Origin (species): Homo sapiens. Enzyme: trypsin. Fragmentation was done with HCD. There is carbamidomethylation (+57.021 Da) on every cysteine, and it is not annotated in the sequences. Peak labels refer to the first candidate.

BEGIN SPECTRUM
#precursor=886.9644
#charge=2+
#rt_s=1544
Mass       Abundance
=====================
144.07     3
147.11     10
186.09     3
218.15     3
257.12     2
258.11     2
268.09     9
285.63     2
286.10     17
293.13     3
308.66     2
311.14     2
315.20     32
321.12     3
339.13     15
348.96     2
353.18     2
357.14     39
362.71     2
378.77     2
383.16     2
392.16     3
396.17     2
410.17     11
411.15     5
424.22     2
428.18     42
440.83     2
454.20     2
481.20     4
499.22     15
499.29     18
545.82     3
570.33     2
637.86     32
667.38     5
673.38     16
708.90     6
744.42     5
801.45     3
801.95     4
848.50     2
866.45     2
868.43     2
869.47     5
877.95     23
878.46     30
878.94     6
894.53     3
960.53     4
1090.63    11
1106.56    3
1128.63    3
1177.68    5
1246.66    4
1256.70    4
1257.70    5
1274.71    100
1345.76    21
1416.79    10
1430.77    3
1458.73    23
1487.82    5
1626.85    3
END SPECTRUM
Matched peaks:
y1	147.11
y2	218.15
y3	315.20
y5	499.29
y7	667.38
y11	1090.63
y11^2	545.82
y12	1177.68
y13	1274.71
y13^2	637.86
y14	1345.76
y14^2	673.38
y15	1416.79
y15^2	708.90
y16	1487.82
y16^2	744.42
y17^2	801.45
b2	286.10
b3	357.14
b4	428.18
b5	499.22
b11	1106.56
b15	1458.73
b17	1626.85
y13-18	1256.70
y13-17	1257.70
b2-18	268.09
b3-18	339.13
b4-18	410.17
b4-17	411.15
b5-18	481.20
a1	144.07
a2	258.11
p-18^2	877.95
p-17^2	878.46
internal NA	186.09
internal NAA	257.12
internal APSP	353.18
y17^2+i	801.95
ID: [Acetyl]-ENAAAPSPVRAPAPSPAK
Probability: 99%
PTMs: acetylation on the N-terminus; Share of listed intensity explained: 89%; Cleavages seen: 12 of 17; From protein: Paralemmin-1 (PALM, O75781); Observed mass: 1771.914 Da; Order not shown by the fragments: P8-A11, P12-A13, P14-S15